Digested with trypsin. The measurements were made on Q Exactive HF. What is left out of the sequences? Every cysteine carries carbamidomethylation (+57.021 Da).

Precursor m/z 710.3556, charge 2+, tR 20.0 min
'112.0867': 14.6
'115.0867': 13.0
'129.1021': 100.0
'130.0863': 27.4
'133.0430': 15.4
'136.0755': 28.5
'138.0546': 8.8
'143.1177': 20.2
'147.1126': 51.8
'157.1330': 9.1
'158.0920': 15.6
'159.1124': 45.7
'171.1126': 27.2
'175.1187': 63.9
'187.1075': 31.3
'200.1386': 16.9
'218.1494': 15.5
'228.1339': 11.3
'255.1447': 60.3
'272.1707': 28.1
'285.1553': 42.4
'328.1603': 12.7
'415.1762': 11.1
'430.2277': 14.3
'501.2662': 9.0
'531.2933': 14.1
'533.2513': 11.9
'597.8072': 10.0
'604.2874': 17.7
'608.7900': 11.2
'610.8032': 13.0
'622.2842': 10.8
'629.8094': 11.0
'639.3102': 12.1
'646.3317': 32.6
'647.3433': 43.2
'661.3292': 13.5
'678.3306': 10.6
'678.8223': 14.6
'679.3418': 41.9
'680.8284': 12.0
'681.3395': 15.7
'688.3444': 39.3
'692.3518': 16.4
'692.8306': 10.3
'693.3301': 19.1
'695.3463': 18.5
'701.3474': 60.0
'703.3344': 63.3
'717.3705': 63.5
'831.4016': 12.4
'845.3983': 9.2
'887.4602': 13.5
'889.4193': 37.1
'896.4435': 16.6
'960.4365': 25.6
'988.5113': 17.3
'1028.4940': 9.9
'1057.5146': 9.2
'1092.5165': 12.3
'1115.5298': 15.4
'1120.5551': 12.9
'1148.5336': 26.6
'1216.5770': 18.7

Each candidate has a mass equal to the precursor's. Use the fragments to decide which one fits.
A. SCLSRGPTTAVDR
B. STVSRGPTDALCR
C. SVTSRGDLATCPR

Answer: C
Looking at matched b and y ions, we get 2 for A, 3 for B and 12 for C.

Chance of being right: 99%
Annotation:
  112.0867 imm R-NH3
  133.0430 imm C(cam)
  158.0920 y1-NH3
  159.1124 a2
  175.1187 y1
  187.1075 b2
  255.1447 y2-NH3
  272.1707 y2
  415.1762 y3-NH3
  531.2933 b5
  533.2513 y4
  604.2874 y5
  608.7900 y11-NH3++
  701.3474 prec-H2O++
  703.3344 b7
  717.3705 y6
  887.4602 b9
  889.4193 y8
  988.5113 b10
  1028.4940 y9-NH3
  1115.5298 y10-NH3
  1148.5336 b11
  1216.5770 y11-NH3